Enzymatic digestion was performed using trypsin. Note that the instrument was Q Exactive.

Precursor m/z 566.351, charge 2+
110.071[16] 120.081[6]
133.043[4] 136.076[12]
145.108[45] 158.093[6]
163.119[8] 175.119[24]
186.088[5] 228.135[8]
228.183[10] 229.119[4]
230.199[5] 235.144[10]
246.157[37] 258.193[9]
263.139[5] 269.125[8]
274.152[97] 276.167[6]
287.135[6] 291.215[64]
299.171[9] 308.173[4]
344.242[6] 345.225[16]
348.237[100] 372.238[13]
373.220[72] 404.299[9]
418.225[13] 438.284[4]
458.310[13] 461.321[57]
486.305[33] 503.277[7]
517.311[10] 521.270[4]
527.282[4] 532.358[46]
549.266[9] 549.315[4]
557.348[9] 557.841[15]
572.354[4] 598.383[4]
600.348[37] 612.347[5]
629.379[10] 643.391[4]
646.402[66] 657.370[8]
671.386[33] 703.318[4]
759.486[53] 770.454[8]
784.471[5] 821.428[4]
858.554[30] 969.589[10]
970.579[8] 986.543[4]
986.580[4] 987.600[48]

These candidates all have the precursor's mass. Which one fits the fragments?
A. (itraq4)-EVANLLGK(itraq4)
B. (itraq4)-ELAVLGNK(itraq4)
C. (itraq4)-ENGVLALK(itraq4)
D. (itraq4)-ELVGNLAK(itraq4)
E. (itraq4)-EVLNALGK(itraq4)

Option E: (itraq4)-EVLNALGK(itraq4). Ion types: b and y; matched: 9 for A, 4 for B, 6 for C, 7 for D and 13 for E.

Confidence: firm
Assignments: 291.215 (y1), 348.237 (y2), 461.321 (y3), 532.358 (y4), 646.402 (y5), 759.486 (y6), 858.554 (y7), 274.152 (b1), 373.220 (b2), 486.305 (b3), 600.348 (b4), 671.386 (b5), 784.471 (b6), 629.379 (y5-NH3), 246.157 (a1), 345.225 (a2), 458.310 (a3), 572.354 (a4), 643.391 (a5), 557.348 (p-H2O^2+), 557.841 (p-NH3^2+), 158.093 (NA-CO internal), 186.088 (NA internal), 228.135 (LN internal), 299.171 (LNA internal), 145.108 (cleaved tag)